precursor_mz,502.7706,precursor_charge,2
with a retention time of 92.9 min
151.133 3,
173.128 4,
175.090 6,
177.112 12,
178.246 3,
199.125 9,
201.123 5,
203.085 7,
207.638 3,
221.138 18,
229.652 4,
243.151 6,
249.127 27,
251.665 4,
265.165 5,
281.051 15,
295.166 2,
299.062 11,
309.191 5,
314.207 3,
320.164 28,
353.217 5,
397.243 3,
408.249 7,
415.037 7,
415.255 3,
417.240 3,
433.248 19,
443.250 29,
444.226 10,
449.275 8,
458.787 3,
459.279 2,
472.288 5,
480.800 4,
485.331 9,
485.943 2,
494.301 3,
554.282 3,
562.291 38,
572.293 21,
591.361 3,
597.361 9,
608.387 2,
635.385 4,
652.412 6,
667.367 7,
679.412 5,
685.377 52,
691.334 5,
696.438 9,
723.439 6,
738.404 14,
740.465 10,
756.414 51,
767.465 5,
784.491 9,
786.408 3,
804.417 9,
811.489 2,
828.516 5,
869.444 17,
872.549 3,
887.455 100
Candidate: SILEELAMV (very strong, 99%)
PTMs: none
Calculated monoisotopic mass: 1003.5260 Da
Precursor error: +0.7 ppm
Intensity explained: 64%
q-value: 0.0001
Measured neutral mass: 1003.527 Da
Residues whose order the peaks leave open: S1-I2
Marked peaks:
151.133 3 <unknown>,
173.128 4 <a2>,
175.090 6 <internal-AM-CO>,
177.112 12 <unknown>,
178.246 3 <unknown>,
199.125 9 <unknown>,
201.123 5 <b2>,
203.085 7 <internal-AM>,
207.638 3 <unknown>,
221.138 18 <unknown>,
229.652 4 <unknown>,
243.151 6 <unknown>,
249.127 27 <y2>,
251.665 4 <unknown>,
265.165 5 <unknown>,
281.051 15 <unknown>,
295.166 2 <unknown>,
299.062 11 <unknown>,
309.191 5 <unknown>,
314.207 3 <b3>,
320.164 28 <y3>,
353.217 5 <unknown>,
397.243 3 <unknown>,
408.249 7 <unknown>,
415.037 7 <unknown>,
415.255 3 <a4>,
417.240 3 <unknown>,
433.248 19 <y4>,
443.250 29 <b4>,
444.226 10 <unknown>,
449.275 8 <unknown>,
458.787 3 <unknown>,
459.279 2 <unknown>,
472.288 5 <unknown>,
480.800 4 <unknown>,
485.331 9 <unknown>,
485.943 2 <unknown>,
494.301 3 <unknown>,
554.282 3 <b5-H2O>,
562.291 38 <y5>,
572.293 21 <b5>,
591.361 3 <unknown>,
597.361 9 <unknown>,
608.387 2 <unknown>,
635.385 4 <unknown>,
652.412 6 <unknown>,
667.367 7 <b6-H2O>,
679.412 5 <unknown>,
685.377 52 <b6>,
691.334 5 <y6>,
696.438 9 <unknown>,
723.439 6 <unknown>,
738.404 14 <b7-H2O>,
740.465 10 <unknown>,
756.414 51 <b7>,
767.465 5 <unknown>,
784.491 9 <unknown>,
786.408 3 <y7-H2O>,
804.417 9 <y7>,
811.489 2 <unknown>,
828.516 5 <unknown>,
869.444 17 <b8-H2O>,
872.549 3 <unknown>,
887.455 100 <b8>

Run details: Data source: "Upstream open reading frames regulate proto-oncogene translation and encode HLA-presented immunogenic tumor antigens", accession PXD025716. The sample under study is from Homo sapiens. Sample conditions: material: CD34-enriched hematopoietic progenitor cells from mobilized blood; clinical group: benign (no hematological malignancy); extract: HLA class I peptides (W6/32 immunoaffinity); method: nano-LC-MS/MS, Orbitrap Fusion Lumos, CID, positive. Note that the peptides were measured with no protease digestion. Fragmentation: CID.